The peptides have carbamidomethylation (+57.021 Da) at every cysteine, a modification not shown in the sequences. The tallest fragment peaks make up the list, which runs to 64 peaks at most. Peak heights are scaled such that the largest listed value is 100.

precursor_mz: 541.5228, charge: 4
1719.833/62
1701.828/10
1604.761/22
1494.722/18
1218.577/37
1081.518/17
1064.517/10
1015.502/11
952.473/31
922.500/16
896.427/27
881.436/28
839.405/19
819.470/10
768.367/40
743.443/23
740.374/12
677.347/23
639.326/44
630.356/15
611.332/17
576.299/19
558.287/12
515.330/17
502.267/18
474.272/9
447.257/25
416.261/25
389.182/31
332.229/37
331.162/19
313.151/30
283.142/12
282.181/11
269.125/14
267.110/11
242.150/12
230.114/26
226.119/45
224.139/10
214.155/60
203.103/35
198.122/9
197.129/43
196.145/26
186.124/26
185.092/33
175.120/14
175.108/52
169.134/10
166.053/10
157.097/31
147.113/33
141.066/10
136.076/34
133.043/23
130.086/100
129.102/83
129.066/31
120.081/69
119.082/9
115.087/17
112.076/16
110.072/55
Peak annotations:
- 147.113: y1 +K
- 332.229: y3 +GK
- 447.257: y4 +D
- 576.299: y5 +E
- 677.347: y6 +T
- 881.436: y8 +GF
- 952.473: y9 +A
- 1081.518: y10 +E
- 1218.577: y11 +H
- 1494.722: y13 +YL
- 1719.833: y15 +PQ
- 203.103: b2 +TT
- 331.162: b3 +Q
- 129.102: y1-H2O
- 130.086: y1-NH3
- 558.287: y5-H2O
- 1604.761: y14-H2O
- 1701.828: y15-H2O
- 185.092: b2-H2O
- 313.151: b3-H2O
- 175.108: a2
- 129.066: int. AG
- 186.124: int. GK
- 198.122: int. PQ-CO
- 214.155: int. QI-CO
- 226.119: int. PQ
- 230.114: int. TQ
- 242.150: int. QI
- 267.110: int. HE
- 389.182: int. PQY
- 502.267: int. IPQY
- 639.326: int. PQYLH
- 768.367: int. PQYLHE
- 110.072: H immonium
- 120.081: F immonium
- 136.076: Y immonium
Interpretation: TTQIPQYLHEAGFTEDGKK
Assignment confidence: confident
Lower-ranked matches: none close
Monoisotopic mass: 2162.0644 Da | Backbone bonds with an ion: 13 of 18 | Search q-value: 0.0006 | Species: Spodoptera frugiperda | Order taken from the database: P5-Q6, Y7-L8, G12-F13, G17-K18

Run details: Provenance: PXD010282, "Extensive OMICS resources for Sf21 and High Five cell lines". Species in the dataset: Spodoptera frugiperda and Trichoplusia ni. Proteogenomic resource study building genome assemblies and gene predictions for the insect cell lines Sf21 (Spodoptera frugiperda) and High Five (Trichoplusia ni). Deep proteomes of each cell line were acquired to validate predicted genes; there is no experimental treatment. Experimental condition: strain: Sf21; material: cells; extract: tryptic peptides, high pH reversed-phase prefractionated; method: MaxQuant Andromeda peak list, HCD FTMS. The enzyme used for digestion was trypsin. Fragment peaks have been charge-reduced to 1+ wherever their charge could be determined.